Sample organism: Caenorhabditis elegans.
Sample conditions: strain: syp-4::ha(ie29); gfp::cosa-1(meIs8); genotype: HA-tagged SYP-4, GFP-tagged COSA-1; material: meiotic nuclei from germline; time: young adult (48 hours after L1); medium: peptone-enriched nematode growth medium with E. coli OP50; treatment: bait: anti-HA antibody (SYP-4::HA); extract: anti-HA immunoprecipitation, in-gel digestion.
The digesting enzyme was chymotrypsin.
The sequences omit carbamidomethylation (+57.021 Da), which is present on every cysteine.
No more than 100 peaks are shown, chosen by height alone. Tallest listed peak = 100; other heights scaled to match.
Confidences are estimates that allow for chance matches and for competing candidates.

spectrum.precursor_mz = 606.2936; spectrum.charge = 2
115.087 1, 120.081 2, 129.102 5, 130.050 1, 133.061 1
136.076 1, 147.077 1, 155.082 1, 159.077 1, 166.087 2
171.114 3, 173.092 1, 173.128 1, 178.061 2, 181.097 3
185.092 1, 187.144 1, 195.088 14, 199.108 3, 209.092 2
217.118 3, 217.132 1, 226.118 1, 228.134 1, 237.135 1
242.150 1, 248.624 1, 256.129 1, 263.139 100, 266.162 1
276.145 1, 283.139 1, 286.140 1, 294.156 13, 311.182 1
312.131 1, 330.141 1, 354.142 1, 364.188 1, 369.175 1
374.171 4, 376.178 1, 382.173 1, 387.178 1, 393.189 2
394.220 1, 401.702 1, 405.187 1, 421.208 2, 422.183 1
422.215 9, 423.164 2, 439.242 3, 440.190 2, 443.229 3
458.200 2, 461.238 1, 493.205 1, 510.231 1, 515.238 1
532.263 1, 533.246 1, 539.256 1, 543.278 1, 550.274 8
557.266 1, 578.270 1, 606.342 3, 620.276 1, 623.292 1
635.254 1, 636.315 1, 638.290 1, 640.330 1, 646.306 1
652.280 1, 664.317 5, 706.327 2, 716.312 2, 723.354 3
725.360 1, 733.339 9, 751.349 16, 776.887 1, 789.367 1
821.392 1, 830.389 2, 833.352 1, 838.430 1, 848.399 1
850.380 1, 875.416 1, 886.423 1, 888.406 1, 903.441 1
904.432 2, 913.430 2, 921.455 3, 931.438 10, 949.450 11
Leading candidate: GHVQQGGSPTPF
Chance of being right: 99%
Precursor error: -0.4 ppm | Share of listed intensity explained: 75% | Backbone bonds with an ion: 9 of 11 | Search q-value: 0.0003 | From protein: ATP-dependent 6-phosphofructokinase 1 (pfk-1.1, Q9TZL8) | Species: Caenorhabditis elegans | Measured neutral mass: 1210.573 Da | Residues the ladder does not order: G1-H2
Marked peaks:
m/z 166.09: y1
m/z 263.14: y2
m/z 364.19: y3
m/z 461.24: y4
m/z 195.09: b2
m/z 294.16: b3
m/z 422.22: b4
m/z 550.27: b5
m/z 664.32: b7
m/z 751.35: b8
m/z 376.18: b8^2
m/z 848.40: b9
m/z 949.45: b10
m/z 443.23: y4-H2O
m/z 276.15: b3-H2O
m/z 405.19: b4-NH3
m/z 532.26: b5-H2O
m/z 533.25: b5-NH3
m/z 646.31: b7-H2O
m/z 733.34: b8-H2O
m/z 830.39: b9-H2O
m/z 931.44: b10-H2O
m/z 515.24: b11-NH3^2
m/z 266.16: a3
m/z 394.22: a4
m/z 723.35: a8
m/z 921.46: a10
m/z 171.11: PT-CO internal
m/z 181.10: PT-H2O internal
m/z 185.09: SP internal
m/z 199.11: PT internal
m/z 228.13: VQ internal
m/z 237.14: HV internal
m/z 286.14: SPT internal
m/z 330.14: QGGS internal
m/z 120.08: immonium F